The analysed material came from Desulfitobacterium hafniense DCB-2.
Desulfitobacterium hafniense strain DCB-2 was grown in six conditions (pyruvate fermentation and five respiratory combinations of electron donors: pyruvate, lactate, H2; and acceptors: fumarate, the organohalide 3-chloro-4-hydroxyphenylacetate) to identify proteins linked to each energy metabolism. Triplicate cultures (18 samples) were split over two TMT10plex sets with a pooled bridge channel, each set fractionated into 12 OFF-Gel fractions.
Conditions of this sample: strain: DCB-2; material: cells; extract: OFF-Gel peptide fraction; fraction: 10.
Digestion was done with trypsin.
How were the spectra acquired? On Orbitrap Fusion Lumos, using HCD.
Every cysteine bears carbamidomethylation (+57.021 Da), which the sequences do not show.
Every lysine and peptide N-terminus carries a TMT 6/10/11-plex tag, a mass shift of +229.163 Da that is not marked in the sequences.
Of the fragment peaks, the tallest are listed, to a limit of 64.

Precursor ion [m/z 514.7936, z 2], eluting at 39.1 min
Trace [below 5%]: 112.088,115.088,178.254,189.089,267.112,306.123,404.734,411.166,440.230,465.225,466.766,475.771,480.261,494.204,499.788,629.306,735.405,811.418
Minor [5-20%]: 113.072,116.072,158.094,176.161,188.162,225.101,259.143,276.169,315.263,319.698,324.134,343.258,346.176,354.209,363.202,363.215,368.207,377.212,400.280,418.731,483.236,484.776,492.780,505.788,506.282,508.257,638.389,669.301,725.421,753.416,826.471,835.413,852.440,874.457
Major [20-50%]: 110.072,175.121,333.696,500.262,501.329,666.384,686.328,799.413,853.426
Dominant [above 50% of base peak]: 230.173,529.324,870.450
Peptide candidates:
- LGEHSTR | firm
Theoretical neutral mass: 1027.5613 Da
Share of listed intensity explained: 69%
From protein: Methyl-accepting chemotaxis sensory transducer (Dhaf_0686, B8FVW4)
Residues: 234-240
Species: Desulfitobacterium hafniense
Peptide ends: one end was not made by the enzyme
Order not shown by the fragments: none
What each peak is:
mz,ion
110.072,Imm-H
112.088,Imm-R-17
158.094,y1-17
175.121,y1
189.089,internal ST
225.101,internal HS
230.173,whole tag
259.143,y2-17
267.112,internal EH
276.169,y2
306.123,internal GEH-18
315.263,a1
324.134,internal GEH
333.696,b4^2+
343.258,b1
346.176,y3-17
363.202,y3
368.207,b5-18^2+
377.212,b5^2+
400.280,b2
411.166,internal GEHS
418.731,b6-18^2+
483.236,y4-17
500.262,y4
501.329,a3
505.788,parent-18^2+
506.282,parent-17^2+
529.324,b3
629.306,y5
638.389,a4
666.384,b4
669.301,y6-17
686.328,y6
725.421,a5
735.405,b5-18
753.416,b5